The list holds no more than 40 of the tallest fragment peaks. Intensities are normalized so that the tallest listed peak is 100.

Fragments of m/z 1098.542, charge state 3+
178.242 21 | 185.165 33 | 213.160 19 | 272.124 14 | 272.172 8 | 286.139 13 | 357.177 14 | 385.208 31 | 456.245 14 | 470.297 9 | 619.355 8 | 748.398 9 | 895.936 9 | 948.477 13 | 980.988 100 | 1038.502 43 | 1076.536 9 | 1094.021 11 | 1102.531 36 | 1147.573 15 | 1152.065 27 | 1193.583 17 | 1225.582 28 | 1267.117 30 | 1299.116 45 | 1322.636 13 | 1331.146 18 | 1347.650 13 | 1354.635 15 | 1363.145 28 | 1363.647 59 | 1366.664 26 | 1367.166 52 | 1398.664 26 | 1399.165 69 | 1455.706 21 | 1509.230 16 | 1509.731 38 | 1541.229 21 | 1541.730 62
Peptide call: IVGDLAQFM(+15.99)VQN(+0.98)GLSRAEAEAQAEELSFPR
Conf.: 99%
PTMs: oxidation on M9 and deamidation on N12
Chemical formula: C142H225N39O49S
Monoisotopic mass: 3292.6034 Da
Share of listed intensity explained: 93%
Bond coverage: 18 of 29
Protein's organism: Homo sapiens
Precursor neutral mass: 3292.604 Da
Peak assignments: y2 (272.17); y5 (619.36); y6 (748.40); y8 (948.48); y9 (1076.54); y10 (1147.57); y12 (1347.65); y16++ (895.94); y18++ (980.99); y19++ (1038.50); y20++ (1102.53); y21++ (1152.07); y22++ (1225.58); y23++ (1299.12); y24++ (1363.15); y25++ (1398.66); y28++ (1541.23); b2 (213.16); b4 (385.21); y20-NH3++ (1094.02); y22-CH4SO++ (1193.58); y23-CH4SO++ (1267.12); y24-CH4SO++ (1331.15); y24-NH3++ (1354.64); y25-CH4SO++ (1366.66); y28-CH4SO++ (1509.23); a2 (185.17); int. VGD (272.12); int. GDL (286.14); int. GDLA (357.18); y24++ M+1 (1363.65); y25-CH4SO++ M+1 (1367.17); y25++ M+1 (1399.17); y28-CH4SO++ M+1 (1509.73); y28++ M+1 (1541.73)

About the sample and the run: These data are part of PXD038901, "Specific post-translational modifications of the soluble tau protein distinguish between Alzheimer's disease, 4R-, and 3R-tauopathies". Organism(s): Homo sapiens. The proteins underwent trypsin digestion. Mass spectrometer Orbitrap Fusion Lumos, fragmentation HCD.